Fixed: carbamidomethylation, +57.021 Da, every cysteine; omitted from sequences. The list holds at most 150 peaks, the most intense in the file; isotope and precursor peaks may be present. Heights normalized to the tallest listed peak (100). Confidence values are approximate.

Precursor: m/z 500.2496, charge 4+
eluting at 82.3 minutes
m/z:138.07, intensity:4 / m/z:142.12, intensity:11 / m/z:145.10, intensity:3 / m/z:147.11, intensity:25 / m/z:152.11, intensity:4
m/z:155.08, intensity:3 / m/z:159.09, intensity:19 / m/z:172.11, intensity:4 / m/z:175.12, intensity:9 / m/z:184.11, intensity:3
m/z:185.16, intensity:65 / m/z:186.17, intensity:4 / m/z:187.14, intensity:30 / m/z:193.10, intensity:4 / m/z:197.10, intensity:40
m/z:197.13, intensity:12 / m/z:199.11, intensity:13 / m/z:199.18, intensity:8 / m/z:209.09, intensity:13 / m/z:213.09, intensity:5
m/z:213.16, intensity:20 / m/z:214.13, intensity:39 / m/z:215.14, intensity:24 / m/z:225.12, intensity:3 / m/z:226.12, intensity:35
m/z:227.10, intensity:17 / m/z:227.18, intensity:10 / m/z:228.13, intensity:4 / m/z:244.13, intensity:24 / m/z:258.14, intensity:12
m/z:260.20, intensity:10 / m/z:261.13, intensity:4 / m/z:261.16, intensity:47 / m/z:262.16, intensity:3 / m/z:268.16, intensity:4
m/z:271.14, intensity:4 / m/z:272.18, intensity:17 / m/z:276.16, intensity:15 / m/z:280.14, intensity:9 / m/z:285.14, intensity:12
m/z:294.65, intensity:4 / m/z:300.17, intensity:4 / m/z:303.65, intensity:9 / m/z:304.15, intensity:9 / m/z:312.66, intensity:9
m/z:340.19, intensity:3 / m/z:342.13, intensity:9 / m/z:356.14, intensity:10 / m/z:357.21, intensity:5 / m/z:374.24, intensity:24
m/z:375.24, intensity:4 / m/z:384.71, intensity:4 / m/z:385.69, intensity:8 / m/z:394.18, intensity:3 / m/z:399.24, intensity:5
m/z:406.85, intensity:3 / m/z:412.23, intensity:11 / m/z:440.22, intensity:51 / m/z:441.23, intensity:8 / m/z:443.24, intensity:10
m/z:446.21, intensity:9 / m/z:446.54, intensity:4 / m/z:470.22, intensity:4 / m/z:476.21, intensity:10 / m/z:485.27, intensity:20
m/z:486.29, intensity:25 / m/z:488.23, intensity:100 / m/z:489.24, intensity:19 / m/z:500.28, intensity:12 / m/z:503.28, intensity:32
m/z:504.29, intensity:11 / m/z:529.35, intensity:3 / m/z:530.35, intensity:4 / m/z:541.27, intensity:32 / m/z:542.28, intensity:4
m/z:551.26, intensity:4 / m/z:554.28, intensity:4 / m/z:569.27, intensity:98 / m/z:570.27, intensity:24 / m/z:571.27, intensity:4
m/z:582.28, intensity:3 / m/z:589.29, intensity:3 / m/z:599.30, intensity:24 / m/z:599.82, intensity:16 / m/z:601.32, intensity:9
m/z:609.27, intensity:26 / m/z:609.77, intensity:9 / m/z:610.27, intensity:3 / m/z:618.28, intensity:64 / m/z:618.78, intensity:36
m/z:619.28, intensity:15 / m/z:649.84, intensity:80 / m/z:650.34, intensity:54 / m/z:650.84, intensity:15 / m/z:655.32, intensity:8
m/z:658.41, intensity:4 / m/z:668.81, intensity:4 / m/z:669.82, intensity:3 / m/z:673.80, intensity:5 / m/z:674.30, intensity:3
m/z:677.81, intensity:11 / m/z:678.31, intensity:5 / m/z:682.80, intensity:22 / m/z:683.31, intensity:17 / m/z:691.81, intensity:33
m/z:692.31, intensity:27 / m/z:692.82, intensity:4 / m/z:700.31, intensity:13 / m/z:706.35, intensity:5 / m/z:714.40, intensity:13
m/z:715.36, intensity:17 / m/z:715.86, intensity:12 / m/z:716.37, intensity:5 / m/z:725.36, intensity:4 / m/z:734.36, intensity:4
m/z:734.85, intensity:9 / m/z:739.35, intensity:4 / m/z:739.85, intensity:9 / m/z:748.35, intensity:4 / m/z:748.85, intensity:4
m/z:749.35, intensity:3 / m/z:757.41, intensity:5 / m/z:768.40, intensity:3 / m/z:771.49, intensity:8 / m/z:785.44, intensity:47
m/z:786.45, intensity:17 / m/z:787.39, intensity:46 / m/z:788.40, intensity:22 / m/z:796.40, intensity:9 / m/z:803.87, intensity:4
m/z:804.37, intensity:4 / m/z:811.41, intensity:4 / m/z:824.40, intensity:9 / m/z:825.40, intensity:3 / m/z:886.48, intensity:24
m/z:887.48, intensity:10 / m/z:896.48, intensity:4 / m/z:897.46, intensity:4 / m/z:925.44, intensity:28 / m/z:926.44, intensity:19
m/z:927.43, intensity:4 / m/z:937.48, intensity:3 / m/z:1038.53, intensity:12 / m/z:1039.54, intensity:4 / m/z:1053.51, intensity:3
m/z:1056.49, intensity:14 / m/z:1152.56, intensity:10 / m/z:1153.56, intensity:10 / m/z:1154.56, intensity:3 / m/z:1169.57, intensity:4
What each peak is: 147.11 -> y1, 261.16 -> y2, 374.24 -> y3, 503.28 -> y4, 649.84 -> y10(2+), 715.36 -> y11(2+), 214.13 -> b2, 440.22 -> b4, 569.27 -> b5, 285.14 -> b5(2+), 700.31 -> b6, 618.28 -> b10(2+), 691.81 -> b11(2+), 748.35 -> b12(2+), 244.13 -> y2-NH3, 357.21 -> y3-NH3, 485.27 -> y4-H2O, 300.17 -> y5-NH3(2+), 706.35 -> y11-H2O(2+), 197.10 -> b2-NH3, 551.26 -> b5-H2O, 609.27 -> b10-H2O(2+), 682.80 -> b11-H2O(2+), 739.35 -> b12-H2O(2+), 803.87 -> b13-H2O(2+), 412.23 -> a4, 541.27 -> a5, 199.11 -> int PE-CO, 209.09 -> int PE-H2O, 227.10 -> int PE, 228.13 -> int LN, 356.14 -> int PEE, 262.16 -> y2 iso1, 375.24 -> y3 iso1, 441.23 -> b4 iso1, 504.29 -> y4 iso1, 542.28 -> a5 iso1, 570.27 -> b5 iso1, 571.27 -> b5 iso2, 609.77 -> b10-H2O(2+) iso1, 610.27 -> b10-H2O(2+) iso2, 618.78 -> b10(2+) iso1, 619.28 -> b10(2+) iso2, 650.34 -> y10(2+) iso1, 650.84 -> y10(2+) iso2, 683.31 -> b11-H2O(2+) iso1, 692.31 -> b11(2+) iso1, 692.82 -> b11(2+) iso2, 715.86 -> y11(2+) iso1, 716.37 -> y11(2+) iso2, 748.85 -> b12(2+) iso1, 749.35 -> b12(2+) iso2, 804.37 -> b13-H2O(2+) iso1
Peptide call: GRPEEMTYRDFLELNK
Confidence: 0.99
Cleavages seen: 10 of 15; Neutral mass: 1996.969 Da; Order taken from the database: G1-R2, P3-E4, T7-D10

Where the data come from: Species sampled: Nematostella vectensis. Proteins were proteolysed with trypsin. Instrument: Q Exactive, HCD.